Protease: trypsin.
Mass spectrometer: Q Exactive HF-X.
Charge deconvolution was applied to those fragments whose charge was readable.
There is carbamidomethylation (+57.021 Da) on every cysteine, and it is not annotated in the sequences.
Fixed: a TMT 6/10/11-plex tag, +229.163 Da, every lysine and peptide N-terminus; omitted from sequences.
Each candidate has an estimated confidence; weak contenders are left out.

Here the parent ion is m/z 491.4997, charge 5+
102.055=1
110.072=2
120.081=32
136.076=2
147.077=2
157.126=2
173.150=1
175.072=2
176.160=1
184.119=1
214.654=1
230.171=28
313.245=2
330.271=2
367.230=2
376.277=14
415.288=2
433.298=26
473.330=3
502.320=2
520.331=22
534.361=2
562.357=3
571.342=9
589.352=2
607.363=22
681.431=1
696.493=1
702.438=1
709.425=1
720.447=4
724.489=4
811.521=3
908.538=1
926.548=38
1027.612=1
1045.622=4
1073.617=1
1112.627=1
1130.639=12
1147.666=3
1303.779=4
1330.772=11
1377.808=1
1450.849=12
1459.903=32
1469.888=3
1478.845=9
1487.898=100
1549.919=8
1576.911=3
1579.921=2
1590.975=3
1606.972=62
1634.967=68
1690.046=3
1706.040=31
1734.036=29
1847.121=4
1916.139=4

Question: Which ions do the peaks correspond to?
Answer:
110.072 immonium H
120.081 immonium F
147.077 int SS-CO
175.072 int SS
184.119 b1^2
230.171 intact tag
367.230 b1
376.277 y1
415.288 y2-H2O
433.298 y2
502.320 y3-H2O
520.331 y3
562.357 int FGK
589.352 y4-H2O
607.363 y4
696.493 a2
702.438 y5-H2O
709.425 int FGKF
720.447 y5
724.489 b2
811.521 b3
908.538 b4-H2O
926.548 b4
1045.622 a5
1073.617 b5
1112.627 b6-H2O
1130.639 b6
1459.903 a7
1469.888 b7-H2O
1487.898 b7
1606.972 a8
1634.967 b8
1706.040 a9
1734.036 b9
1847.121 b10
1916.139 b11-H2O

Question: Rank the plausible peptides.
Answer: HKSDFGKFVLSSGK
Estimated confidence: 0.99

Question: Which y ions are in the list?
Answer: y1, y2, y3, y4 and y5.